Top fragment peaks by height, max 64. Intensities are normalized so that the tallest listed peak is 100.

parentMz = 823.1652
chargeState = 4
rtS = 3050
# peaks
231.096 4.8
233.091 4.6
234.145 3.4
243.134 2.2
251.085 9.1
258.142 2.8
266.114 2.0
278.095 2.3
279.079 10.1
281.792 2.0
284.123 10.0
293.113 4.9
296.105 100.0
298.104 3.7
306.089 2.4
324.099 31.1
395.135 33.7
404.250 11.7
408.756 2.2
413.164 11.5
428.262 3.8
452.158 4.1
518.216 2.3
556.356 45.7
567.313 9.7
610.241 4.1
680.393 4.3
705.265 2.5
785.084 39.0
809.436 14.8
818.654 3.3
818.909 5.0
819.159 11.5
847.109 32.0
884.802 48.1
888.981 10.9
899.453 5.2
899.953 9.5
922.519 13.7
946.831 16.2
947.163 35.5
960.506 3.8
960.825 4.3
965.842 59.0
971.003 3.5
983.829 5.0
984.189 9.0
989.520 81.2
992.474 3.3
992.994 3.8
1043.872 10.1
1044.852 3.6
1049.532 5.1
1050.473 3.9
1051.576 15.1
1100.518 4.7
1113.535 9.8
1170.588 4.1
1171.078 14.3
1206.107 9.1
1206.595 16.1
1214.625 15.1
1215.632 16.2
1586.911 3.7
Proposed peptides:
1. C[Carbamidomethyl]YAGWLADGSLRYPIVTPRPAC[Carbamidomethyl]GGDKPGVR - high
Formula: C145H225N43O41S2 | Calculated monoisotopic mass: 3288.6285 Da | Intensity explained: 67% | Protein match: Aggrecan core protein (ACAN, P16112) | Protein positions: 622-651 | Organism: Homo sapiens
Matched peaks:
- internal-GSL, 258.142
- a2, 296.105
- b2-H2O, 306.089
- b2, 324.099
- b3, 395.135
- y4, 428.262
- b4, 452.158
- y5, 556.356
- y22+++, 785.084
- precursor-H2O++++, 818.654
- precursor-NH3++++, 818.909
- precursor-NH3++++ iso1, 819.159
- y24+++, 847.109
- y25+++, 884.802
- y17++, 888.981
- y26+++, 946.831
- y26+++ iso1, 947.163
- y27+++, 965.842
- y28+++, 989.520
- y29+++, 1043.872
- y11, 1113.535
Probable co-eluting peptide: EATEYEIELYGISK (2+), giving y2 234.145, y4 404.250, y5 567.313, y6 680.393, y7 809.436, y8 922.519, y10 1214.625

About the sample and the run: The sample under study is from Homo sapiens. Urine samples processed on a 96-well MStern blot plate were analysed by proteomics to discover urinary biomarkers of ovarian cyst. Conditions of this sample: material: urine; method: MStern blot, Q Exactive, 75 min gradient, DDA. Protease used: trypsin. The peptide ions were fragmented by HCD.